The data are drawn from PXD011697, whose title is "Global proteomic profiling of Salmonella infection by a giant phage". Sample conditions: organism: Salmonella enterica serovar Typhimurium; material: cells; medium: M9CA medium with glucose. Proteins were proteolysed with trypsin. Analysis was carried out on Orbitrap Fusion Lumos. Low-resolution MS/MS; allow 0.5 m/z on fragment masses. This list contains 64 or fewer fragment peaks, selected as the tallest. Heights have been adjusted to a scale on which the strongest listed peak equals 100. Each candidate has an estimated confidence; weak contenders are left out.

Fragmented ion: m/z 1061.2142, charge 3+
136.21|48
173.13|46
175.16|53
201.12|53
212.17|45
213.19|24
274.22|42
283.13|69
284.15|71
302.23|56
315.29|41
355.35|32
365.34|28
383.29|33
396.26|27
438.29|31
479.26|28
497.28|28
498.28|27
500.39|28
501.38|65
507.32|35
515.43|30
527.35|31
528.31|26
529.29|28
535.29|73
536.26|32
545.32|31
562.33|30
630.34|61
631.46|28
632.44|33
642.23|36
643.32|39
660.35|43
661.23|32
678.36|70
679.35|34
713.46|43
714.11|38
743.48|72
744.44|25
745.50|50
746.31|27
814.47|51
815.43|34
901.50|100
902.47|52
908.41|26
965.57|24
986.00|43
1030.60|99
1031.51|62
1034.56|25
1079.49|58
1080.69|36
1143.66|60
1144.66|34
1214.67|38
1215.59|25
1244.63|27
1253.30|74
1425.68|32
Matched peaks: 175.16 (y1 +R); 274.22 (y2 +V); 501.38 (y4 +NI); 630.34 (y5 +E); 743.48 (y6 +L); 814.47 (y7 +A); 901.50 (y8 +S); 1030.60 (y9 +E); 1143.66 (y10 +L); 1214.67 (y11 +A); 1425.68 (y13 +PN); 713.46 (y13^2); 986.00 (y18^2); 201.12 (b2 +SL); 302.23 (b3 +T); 515.43 (b5 +VN); 678.36 (b6 +Y); 284.15 (b3-H2O); 383.29 (b4-H2O); 497.28 (b5-H2O); 660.35 (b6-H2O); 173.13 (a2); 136.21 (immonium Y); 631.46 (y5 iso1); 679.35 (b6 iso1); 744.44 (y6 iso1); 815.43 (y7 iso1); 902.47 (y8 iso1); 1031.51 (y9 iso1); 1144.66 (y10 iso1); 1215.59 (y11 iso1)
First choice: SLTVNYPPGPWPLYGNPNALESALENIVR, 99%
PTMs: none
Elemental formula: C146H221N37O43
Share of listed intensity explained: 56%
Observed mass: 3180.621 Da
Order not shown by the fragments: S1-L2, V4-N5, P7-W11, P12-N16, P17-N18, N26-I27